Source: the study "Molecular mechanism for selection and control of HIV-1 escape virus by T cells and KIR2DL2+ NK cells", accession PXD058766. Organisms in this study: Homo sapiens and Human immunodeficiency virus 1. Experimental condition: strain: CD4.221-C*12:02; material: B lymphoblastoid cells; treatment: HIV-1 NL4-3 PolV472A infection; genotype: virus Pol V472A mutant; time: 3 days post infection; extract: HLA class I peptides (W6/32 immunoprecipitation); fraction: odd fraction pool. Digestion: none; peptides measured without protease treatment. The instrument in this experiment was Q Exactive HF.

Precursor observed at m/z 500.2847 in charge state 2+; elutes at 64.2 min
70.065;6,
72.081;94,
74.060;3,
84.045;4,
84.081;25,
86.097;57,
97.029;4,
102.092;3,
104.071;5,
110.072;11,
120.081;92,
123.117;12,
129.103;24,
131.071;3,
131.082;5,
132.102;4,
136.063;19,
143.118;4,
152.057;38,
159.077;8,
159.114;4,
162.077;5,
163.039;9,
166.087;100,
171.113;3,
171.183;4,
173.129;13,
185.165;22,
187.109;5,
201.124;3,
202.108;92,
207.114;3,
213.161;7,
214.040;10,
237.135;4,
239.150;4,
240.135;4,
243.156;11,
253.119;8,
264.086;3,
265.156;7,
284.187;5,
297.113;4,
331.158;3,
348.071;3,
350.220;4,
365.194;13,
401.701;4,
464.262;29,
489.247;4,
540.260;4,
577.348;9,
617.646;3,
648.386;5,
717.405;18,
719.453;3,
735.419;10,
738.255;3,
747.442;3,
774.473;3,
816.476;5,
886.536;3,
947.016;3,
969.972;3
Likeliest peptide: NIHVIASVF, probability 0.99
Modified residues: none | Formula: C47H74N12O12 | Calculated mass: 998.5549 Da | Mass error: -0.1 ppm | Bond coverage: 6 of 8 | Order not shown by the fragments: N1-H3
Labelled peaks: 72.081 immonium V, 86.097 immonium L/I, 110.072 immonium H, 120.081 immonium F, 131.082 int. AS-CO, 159.077 int. AS, 159.114 int. SV-CO, 166.087 y1, 185.165 int. VI-CO, 187.109 int. SV, 213.161 int. VI, 237.135 int. HV, 265.156 y2, 350.220 int. IHV, 365.194 b3, 464.262 b4, 577.348 b5, 648.386 b6, 717.405 b7-H2O, 735.419 b7, 816.476 b8-H2O